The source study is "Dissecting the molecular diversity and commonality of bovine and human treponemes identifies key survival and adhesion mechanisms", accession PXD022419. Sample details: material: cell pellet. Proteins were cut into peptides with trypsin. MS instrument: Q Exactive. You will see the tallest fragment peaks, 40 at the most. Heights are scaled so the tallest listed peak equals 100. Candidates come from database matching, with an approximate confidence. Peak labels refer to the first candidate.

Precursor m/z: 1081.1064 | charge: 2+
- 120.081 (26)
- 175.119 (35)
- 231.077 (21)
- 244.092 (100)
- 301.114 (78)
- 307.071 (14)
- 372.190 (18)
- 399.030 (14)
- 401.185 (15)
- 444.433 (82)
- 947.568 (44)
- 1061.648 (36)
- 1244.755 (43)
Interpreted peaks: 175.119 y1+ +R, 947.568 y8+, 244.092 b2+ +NE, 301.114 b3+ +G, 120.081 imm. F
Candidate: NEGVFLEQALILYGLNVLR - 90%
Mods: none
Theoretical neutral mass: 2160.1943 Da
Precursor error: +1.8 ppm
Explained intensity: 54%
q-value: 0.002
Protein match: Serine--tRNA ligase (serS, A0A0B7GRK3)
Residues: 170-188
Stretches of unproven order: N1-E2, V4-I11, L12-L18